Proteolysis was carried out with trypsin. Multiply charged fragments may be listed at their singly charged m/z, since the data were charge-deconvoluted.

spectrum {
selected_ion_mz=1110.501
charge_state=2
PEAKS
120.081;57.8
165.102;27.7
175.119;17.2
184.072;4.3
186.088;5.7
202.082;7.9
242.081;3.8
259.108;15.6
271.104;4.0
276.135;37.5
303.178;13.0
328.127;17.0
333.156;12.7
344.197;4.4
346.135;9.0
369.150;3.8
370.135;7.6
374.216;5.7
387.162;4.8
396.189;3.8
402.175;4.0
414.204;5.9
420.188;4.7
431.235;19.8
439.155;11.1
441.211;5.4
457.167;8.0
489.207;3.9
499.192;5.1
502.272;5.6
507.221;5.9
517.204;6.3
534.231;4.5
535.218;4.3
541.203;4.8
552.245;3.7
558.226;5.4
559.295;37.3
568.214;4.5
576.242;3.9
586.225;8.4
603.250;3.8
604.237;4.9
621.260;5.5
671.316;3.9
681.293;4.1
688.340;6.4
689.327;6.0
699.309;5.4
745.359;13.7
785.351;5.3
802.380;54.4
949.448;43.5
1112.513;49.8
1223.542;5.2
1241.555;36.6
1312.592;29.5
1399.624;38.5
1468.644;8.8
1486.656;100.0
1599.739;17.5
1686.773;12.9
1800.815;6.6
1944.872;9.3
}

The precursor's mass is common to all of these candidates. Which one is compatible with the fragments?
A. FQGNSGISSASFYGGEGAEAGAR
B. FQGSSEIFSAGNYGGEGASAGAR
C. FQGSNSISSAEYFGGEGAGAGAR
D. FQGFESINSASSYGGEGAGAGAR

C (FQGSNSISSAEYFGGEGAGAGAR). Matching b and y ions: 9 for A, 9 for B, 24 for C and 12 for D.

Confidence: 99%
Ion assignments: 1486.656 y16 | 120.081 imm. F | 802.380 y10 | 1112.513 y12 | 949.448 y11 | 1399.624 y15 | 276.135 b2 | 559.295 y7 | 1241.555 y13 | 1312.592 y14 | 431.235 y5 | 1599.739 y17 | 175.119 y1 | 259.108 b2-NH3 | 745.359 y9 | 303.178 y3 | 1686.773 y18 | 333.156 b3 | 1944.872 y21 | 346.135 internal-GSNS | 1468.644 y16-H2O | 202.082 internal-SN | 1800.815 y19 | 688.340 y8 | 517.204 b5-NH3 | 374.216 y4 | 186.088 internal-QG | 502.272 y6 | 621.260 b6 | 785.351 y10-NH3 | 1223.542 y13-H2O | 604.237 b6-NH3 | 387.162 internal-QGSN | 420.188 b4 | 534.231 b5 | 184.072 internal-SN-H2O | 402.175 b4-H2O | 671.316 y8-NH3 | 603.250 b6-H2O